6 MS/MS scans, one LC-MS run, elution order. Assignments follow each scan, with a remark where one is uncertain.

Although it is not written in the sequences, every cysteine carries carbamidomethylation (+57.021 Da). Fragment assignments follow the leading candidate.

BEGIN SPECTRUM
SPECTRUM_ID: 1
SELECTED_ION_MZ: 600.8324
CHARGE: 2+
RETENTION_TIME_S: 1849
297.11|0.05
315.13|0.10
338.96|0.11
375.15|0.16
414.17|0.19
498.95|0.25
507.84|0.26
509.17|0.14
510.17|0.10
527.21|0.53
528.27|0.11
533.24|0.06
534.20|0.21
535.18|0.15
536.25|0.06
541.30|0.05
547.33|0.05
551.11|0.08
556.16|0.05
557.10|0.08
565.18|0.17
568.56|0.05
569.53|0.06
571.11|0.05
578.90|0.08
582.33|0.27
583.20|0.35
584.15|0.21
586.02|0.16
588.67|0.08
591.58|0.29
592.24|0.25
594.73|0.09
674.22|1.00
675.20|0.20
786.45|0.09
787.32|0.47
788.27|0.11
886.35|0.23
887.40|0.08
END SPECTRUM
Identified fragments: 297.11 [b3-H2O], 315.13 [b3], 414.17 [b4], 507.84 [y10++], 509.17 [b5-H2O], 527.21 [b5], 528.27 [b5 13C], 551.11 [y11++], 591.58 [precursor-H2O++], 674.22 [y7], 675.20 [y7 13C], 787.32 [y8], 788.27 [y8 13C], 886.35 [y9], 887.40 [y9 13C]
Leading candidate: VSQVLPNSSAAK
Probability correct: 90%
Calculated mass: 1199.6510 Da | Explained intensity: 54% | Source protein: Periplasmic serine endoprotease DegP (degP, P0C0V1)

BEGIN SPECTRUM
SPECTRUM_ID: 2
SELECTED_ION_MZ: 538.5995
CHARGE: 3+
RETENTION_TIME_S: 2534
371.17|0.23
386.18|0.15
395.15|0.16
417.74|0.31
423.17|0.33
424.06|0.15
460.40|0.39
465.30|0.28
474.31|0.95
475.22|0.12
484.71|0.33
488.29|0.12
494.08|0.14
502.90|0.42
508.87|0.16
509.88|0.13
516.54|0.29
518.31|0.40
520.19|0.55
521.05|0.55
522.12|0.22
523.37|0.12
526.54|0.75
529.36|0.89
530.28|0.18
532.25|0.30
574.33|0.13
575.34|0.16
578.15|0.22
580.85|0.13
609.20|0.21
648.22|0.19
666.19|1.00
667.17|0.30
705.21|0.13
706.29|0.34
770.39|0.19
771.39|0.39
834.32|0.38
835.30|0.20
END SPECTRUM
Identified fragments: 417.74 [b7++], 465.30 [b8-H2O++ or b4], 474.31 [b8++], 502.90 [b9++], 518.31 [y10++], 532.25 [precursor-H2O+++], 578.15 [b5], 580.85 [b11-H2O++], 609.20 [y6], 648.22 [y7-H2O], 666.19 [y7], 667.17 [y7 13C], 706.29 [b6], 834.32 [b7], 835.30 [b7 13C]
Leading candidate: YTEALQQIGSSSNSK with an M+1 precursor
Probability correct: 99%
Calculated mass: 1611.7740 Da | Explained intensity: 45% | Source protein: Protein QmcA (qmcA, P0AA55)

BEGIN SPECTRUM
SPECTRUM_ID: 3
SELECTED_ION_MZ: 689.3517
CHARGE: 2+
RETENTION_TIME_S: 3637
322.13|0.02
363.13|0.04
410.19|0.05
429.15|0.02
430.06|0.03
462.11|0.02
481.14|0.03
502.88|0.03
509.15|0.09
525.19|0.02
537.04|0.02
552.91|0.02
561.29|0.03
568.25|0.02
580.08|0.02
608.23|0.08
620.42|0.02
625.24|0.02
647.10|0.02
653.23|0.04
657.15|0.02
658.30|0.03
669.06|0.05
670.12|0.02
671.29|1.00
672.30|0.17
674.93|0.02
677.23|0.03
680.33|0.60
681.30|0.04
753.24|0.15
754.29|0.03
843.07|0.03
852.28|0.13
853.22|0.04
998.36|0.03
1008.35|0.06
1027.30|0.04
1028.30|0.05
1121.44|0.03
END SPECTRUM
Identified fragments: 363.13 [y3], 410.19 [b4-NH3], 462.11 [y4], 509.15 [b5-NH3], 561.29 [y11++], 608.23 [b6-NH3], 625.24 [b6], 680.33 [precursor-H2O++], 753.24 [y7], 754.29 [y7 13C], 852.28 [y8], 853.22 [y8 13C], 998.36 [b10-NH3], 1008.35 [y10], 1121.44 [y11]
Leading candidate: QQIGVVGM[Dioxidation]AVMGR
Probability correct: 90%
Calculated mass: 1376.6904 Da | Explained intensity: 43% | Source protein: 6-phosphogluconate dehydrogenase, decarboxylating (gnd, P00350)

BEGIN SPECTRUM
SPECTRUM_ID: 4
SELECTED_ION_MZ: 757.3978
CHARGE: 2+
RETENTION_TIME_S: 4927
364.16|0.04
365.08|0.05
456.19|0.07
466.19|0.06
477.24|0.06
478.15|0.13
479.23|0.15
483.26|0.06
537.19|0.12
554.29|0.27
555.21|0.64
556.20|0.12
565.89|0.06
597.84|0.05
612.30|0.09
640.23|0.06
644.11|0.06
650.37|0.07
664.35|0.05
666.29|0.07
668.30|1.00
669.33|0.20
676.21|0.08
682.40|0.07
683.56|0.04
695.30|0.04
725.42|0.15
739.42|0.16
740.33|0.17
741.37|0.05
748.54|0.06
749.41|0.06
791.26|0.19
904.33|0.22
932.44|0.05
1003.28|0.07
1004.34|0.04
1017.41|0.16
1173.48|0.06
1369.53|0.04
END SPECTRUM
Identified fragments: 483.26 [a5], 554.29 [a6], 644.11 [y12++], 676.21 [y6], 682.40 [a7], 748.54 [precursor-H2O++], 932.44 [y8], 1003.28 [y9], 1004.34 [y9 13C], 1173.48 [y11]
Leading candidate: NLLGLAQQDLDEGK
Probability correct: 70%

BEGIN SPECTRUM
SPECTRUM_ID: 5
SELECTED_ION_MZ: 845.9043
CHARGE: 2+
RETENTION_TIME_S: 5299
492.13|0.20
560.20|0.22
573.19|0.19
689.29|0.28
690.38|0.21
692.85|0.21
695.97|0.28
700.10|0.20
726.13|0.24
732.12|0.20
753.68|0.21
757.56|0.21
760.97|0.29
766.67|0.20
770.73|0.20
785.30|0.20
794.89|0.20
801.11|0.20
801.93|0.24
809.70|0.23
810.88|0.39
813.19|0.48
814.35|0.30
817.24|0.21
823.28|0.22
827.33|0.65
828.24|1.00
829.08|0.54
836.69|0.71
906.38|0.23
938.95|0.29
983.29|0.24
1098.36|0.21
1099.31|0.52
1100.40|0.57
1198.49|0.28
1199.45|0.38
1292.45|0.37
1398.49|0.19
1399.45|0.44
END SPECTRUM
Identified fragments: 492.13 [b4], 560.20 [y5], 573.19 [b5-H2O], 689.29 [y6], 836.69 [precursor-NH3++], 983.29 [y8 or b8-NH3], 1098.36 [y9]
Leading candidate: YQSLVDM[Oxidation]FEQSVAR with an M+2 precursor
Probability correct: 85%
Calculated mass: 1687.7876 Da | Explained intensity: 16%

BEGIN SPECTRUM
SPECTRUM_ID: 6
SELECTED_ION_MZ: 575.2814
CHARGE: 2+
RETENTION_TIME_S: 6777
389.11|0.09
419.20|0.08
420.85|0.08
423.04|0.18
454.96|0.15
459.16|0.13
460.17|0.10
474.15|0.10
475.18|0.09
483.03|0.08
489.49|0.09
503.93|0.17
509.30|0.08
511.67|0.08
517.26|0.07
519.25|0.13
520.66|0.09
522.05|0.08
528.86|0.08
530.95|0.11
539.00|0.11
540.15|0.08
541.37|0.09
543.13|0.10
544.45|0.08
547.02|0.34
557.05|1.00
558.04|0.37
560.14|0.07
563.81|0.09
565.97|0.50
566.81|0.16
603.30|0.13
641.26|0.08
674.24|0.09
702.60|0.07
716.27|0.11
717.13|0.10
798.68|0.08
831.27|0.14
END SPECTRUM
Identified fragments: 509.30 [y9-H2O++], 547.02 [b5], 565.97 [precursor-H2O++], 716.27 [y6], 831.27 [y7]
Leading candidate: IGM[Oxidation]DNAWLGR with an M+1 precursor
Probability correct: 80%
Competing matches: GNFDLEGLER, probability 10%
More than one sequence is compatible with the scan.

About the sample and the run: The sample derives from Escherichia coli. Sample conditions: method: C18 nanoLC, Orbitrap Fusion Lumos, positive mode, DDA CID. Protease for the digest: trypsin. Peptide fragmentation: CID. Fragments were measured at unit resolution, so match them within 0.5 m/z.